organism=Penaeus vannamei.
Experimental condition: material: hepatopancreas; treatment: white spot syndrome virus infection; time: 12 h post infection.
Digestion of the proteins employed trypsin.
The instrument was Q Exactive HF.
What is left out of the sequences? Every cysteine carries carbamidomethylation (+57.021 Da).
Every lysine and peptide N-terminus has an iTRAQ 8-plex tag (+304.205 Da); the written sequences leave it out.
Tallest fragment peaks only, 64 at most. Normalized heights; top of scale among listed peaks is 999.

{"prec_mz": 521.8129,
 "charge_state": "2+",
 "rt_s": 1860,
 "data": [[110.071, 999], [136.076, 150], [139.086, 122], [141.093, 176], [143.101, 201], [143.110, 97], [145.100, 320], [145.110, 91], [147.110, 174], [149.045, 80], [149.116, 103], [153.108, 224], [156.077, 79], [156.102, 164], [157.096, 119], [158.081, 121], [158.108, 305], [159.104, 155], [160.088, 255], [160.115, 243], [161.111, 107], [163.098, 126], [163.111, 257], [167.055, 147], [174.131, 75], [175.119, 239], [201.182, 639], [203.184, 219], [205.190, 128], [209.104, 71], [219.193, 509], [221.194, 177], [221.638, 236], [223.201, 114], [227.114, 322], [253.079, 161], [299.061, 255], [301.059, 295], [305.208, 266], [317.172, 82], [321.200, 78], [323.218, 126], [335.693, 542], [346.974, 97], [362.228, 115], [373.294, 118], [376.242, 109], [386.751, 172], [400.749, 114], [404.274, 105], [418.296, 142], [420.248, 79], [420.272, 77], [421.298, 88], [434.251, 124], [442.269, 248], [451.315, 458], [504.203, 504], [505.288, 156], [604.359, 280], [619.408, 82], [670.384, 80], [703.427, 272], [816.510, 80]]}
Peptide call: none found
Observed mass: 1041.611 Da